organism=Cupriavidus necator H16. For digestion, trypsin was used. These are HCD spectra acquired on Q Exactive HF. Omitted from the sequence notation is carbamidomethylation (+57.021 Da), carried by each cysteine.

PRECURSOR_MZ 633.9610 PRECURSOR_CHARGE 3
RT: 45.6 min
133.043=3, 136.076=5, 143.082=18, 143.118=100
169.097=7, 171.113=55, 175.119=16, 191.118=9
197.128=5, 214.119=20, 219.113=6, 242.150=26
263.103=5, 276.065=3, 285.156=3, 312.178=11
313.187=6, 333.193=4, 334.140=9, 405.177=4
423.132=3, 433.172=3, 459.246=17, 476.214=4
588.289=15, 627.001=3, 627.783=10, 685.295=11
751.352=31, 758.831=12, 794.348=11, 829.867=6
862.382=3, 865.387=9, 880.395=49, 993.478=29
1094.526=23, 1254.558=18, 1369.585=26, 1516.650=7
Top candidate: AVAAAFDCTIEYEFHR (prob. 99%)
PTMs: only the fixed ones
Molecular formula: C85H122N22O26S
Monoisotopic mass: 1898.8621 Da
Precursor mass error: -0.5 ppm
Intensity explained: 95%
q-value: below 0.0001
Source protein: Amidohydrolase (hipO, Q0K6J8)
Residues the ladder does not order: A1-V2
What each peak is: imm. C(cam) = 133.043, imm. Y = 136.076, internal AA = 143.082, a2 = 143.118, b2 = 171.113, y1 = 175.119, internal AF-CO = 191.118, internal AAA = 214.119, internal AF = 219.113, b3 = 242.150, internal FD = 263.103, internal DC = 276.065, y2 = 312.178, b4 = 313.187, internal AFD = 334.140, internal AAFD = 405.177, internal FDC = 423.132, y3 = 459.246, y4 = 588.289, y9²⁺ = 627.783, y10²⁺ = 685.295, y5 = 751.352, y11²⁺ = 758.831, y12²⁺ = 794.348, y13²⁺ = 829.867, y6-H2O = 862.382, y14²⁺ = 865.387, y6 = 880.395, y7 = 993.478, y8 = 1094.526, y9 = 1254.558, y10 = 1369.585, y11 = 1516.650